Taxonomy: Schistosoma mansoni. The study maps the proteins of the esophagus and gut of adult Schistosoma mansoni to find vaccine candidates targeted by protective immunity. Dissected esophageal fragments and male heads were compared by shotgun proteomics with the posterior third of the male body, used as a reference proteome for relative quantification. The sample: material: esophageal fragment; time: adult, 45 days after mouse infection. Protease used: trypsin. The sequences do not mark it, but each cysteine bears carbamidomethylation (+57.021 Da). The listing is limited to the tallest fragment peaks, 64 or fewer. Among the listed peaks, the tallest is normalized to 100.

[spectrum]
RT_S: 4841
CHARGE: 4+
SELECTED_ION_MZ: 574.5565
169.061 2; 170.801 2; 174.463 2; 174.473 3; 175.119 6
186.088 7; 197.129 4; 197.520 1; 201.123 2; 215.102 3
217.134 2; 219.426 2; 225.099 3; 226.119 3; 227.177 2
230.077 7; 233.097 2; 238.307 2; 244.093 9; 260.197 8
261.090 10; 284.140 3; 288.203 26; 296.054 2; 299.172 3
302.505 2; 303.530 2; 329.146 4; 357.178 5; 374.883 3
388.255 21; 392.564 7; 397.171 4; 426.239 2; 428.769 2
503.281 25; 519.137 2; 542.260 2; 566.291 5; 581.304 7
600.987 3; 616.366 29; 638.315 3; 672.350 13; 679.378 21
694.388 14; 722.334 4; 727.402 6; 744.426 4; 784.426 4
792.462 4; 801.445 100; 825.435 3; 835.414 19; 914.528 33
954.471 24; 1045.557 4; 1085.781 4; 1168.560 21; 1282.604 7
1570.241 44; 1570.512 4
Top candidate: DKSHLIMEVDNVLGQLDGALK [very strong, 99%]
Mods: none
Formula: C99H167N27O33S
Theoretical neutral mass: 2294.1940 Da
Matched intensity: 63%
Cleavages seen: 14 of 20
Fragment ions:
mz,ion
260.197,y2
388.255,y4
503.281,y5
616.366,y6
744.426,y7
801.445,y8
914.528,y9
727.402,y20(3+)
581.304,b5
694.388,b6
825.435,b7
954.471,b8
1168.560,b10
1282.604,b11
784.426,y8-17
226.119,b2-18
186.088,GQ internal
215.102,VD internal
225.099,SH internal
227.177,LI internal
230.077,DN internal
233.097,ME-28 internal
244.093,DGA internal
261.090,ME internal
299.172,LGQ internal
329.146,VDN internal
357.178,QLD internal
Likely co-fragmented peptide: IPWFQYPIIYDIR, 3+, precursor 575.31. Ions: y1 175.119, y2 288.203, y4 566.291, b5 672.350, y5 679.378, y6 792.462, b6 835.414, b8 1045.557